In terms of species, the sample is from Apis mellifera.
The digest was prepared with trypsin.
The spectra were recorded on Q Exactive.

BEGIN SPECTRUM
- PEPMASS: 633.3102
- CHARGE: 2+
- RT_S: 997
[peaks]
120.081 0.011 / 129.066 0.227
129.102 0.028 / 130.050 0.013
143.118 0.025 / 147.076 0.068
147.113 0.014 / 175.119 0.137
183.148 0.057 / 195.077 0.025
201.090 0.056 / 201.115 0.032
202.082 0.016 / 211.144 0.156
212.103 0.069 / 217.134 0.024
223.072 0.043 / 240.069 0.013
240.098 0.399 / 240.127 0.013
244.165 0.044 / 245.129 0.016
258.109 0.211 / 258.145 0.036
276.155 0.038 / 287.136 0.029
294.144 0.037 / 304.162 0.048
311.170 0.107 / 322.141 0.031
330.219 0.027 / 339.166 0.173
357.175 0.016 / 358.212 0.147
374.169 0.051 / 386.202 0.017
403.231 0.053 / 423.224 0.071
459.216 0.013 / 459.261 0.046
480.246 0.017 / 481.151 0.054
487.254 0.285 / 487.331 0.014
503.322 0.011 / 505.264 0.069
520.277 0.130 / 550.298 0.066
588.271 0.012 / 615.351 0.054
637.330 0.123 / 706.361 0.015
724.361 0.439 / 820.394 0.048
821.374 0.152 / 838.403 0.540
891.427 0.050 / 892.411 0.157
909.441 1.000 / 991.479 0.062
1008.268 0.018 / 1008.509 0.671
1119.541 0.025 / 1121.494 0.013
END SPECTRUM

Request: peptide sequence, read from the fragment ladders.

Precursor at m/z 633.3102 and 2+, hence neutral mass 1264.606 Da.

Stepping through the y ions from the C-terminus, beginning from water plus a proton (19.018):
y1 175.119: +156.101 = R
y2 304.162: +129.043 = E
y3 403.231: +99.069 = V
y4 550.298: +147.067 = F
y5 637.330: +87.032 = S
y6 724.361: +87.031 = S
y7 838.403: +114.042 = N
y8 909.441: +71.038 = A
y9 1008.509: +99.068 = V
From the last y ion to the intact peptide (MH+): 257.10 = a gap that may be A + W, or E + Q (this step gives no order)

b series, N-terminal end first, starting from the mass of a proton (1.007):
b2 258.109: +257.102 = a gap that may be A + W, or C(+57.02) + P, or E + Q (this step gives no order)
b3 357.175: +99.066 = V

Partial sequence: {257.102}VANSSFVER.

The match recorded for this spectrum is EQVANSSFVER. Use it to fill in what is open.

- EQ: calculated 257.101, observed 257.102
The peptide's calculated mass is 1264.605 Da.

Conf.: 99%
Peak identities:
- imm F, 120.081
- y1, 175.119
- NS internal, 202.082
- b2-H2O, 240.098
- b2, 258.109
- y2-NH3, 287.136
- y2, 304.162
- SSF internal, 322.141
- b3-H2O, 339.166
- b3, 357.175
- y3-NH3, 386.202
- y3, 403.231
- y4, 550.298
- y5, 637.330
- y6, 724.361
- y7-H2O, 820.394
- y7-NH3, 821.374
- y7, 838.403
- y8-H2O, 891.427
- y8-NH3, 892.411
- y8, 909.441
- y9-NH3, 991.479
- y9, 1008.509
- y10-NH3, 1119.541